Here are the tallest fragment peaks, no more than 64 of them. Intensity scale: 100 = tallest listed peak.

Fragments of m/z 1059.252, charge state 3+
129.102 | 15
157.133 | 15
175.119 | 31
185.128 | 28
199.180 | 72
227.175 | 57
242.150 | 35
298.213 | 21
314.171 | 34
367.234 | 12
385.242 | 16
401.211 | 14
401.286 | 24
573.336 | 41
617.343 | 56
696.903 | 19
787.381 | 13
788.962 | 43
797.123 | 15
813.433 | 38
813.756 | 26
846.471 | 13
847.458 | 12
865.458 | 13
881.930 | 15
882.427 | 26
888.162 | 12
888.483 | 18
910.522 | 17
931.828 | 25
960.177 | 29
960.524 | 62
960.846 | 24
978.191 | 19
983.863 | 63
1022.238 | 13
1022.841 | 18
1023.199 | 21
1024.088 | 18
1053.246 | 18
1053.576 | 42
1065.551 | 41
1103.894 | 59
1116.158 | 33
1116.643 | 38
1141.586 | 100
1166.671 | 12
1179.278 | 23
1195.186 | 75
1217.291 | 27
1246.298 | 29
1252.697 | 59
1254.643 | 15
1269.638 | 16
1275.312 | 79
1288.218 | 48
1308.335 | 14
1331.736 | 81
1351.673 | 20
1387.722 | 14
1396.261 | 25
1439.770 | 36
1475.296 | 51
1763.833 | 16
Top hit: LIASESADGTIAQVKDALPLRPLQDGDLIR
Confidence: 0.99
Competing matches: none in contention
Share of listed intensity explained: 53% | Cleavages seen: 17 of 29 | Species: Akkermansia muciniphila | Measured neutral mass: 3174.734 Da | Order not shown by the fragments: I11-A12, Q13-V14, A17-L18, P19-D25, G26-D27
Labelled peaks: 157.13 internal-IA-28; 175.12 y1; 185.13 internal-IA; 199.18 a2; 227.18 b2; 242.15 internal-LQ; 298.21 b3; 367.23 b4-18; 385.24 b4; 401.29 y3; 573.34 y5; 696.90 y12^2+; 787.38 b8; 788.96 y14^2+; 846.47 y15^2+; 910.52 y16^2+; 960.18 y27^3+; 983.86 y28^3+; 1024.09 y18^2+; 1053.25 prec-18^3+; 1053.58 prec-17^3+; 1116.16 y20^2+; 1166.67 y21^2+; 1195.19 y22^2+; 1252.70 y23^2+; 1288.22 y24^2+; 1331.74 y25^2+; 1387.72 y26-17^2+; 1396.26 y26^2+; 1439.77 y27^2+; 1475.30 y28^2+

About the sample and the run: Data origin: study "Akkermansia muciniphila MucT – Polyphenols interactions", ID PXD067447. Sample: Akkermansia muciniphila ATCC BAA-835. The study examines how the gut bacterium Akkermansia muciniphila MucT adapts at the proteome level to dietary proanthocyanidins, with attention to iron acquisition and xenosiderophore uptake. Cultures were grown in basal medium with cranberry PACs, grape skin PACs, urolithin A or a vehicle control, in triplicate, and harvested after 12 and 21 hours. Experimental condition: strain: MucT (ATCC BAA-835); material: cells; medium: basal medium; treatment: vehicle control; time: 12 h. Proteins were digested with trypsin. Spectra were recorded on Orbitrap Exploris 480 using HCD fragmentation.